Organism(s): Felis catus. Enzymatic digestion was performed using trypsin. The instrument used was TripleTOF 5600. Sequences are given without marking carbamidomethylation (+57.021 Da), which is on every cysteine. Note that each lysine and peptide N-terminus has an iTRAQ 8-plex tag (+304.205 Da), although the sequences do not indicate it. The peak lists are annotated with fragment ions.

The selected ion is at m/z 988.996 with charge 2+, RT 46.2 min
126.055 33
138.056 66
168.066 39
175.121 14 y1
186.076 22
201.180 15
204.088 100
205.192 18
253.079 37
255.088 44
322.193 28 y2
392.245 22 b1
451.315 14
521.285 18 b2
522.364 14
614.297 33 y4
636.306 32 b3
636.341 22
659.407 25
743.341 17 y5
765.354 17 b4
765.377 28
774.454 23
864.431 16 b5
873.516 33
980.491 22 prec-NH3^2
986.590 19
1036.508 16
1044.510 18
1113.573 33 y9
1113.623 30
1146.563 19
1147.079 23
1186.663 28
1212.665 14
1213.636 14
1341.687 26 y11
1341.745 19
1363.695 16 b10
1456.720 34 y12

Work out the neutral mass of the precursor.
The m/z less the proton mass (1.00728), all multiplied by 2, is 1975.977 Da.

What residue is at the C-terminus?
R, arginine.

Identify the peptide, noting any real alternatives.
SEDEVGSLIEYEFR - very high

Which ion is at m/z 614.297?
The annotation at m/z 614.297 is y4, which stands for the last 4 residues (YEFR), charge 1+.

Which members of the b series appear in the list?
b1, b2, b3, b4, b5 and b10.

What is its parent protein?
Integrin subunit alpha 6 (ITGA6, A0ABI7ZUC6), residues 861 to 874.

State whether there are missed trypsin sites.
It has none.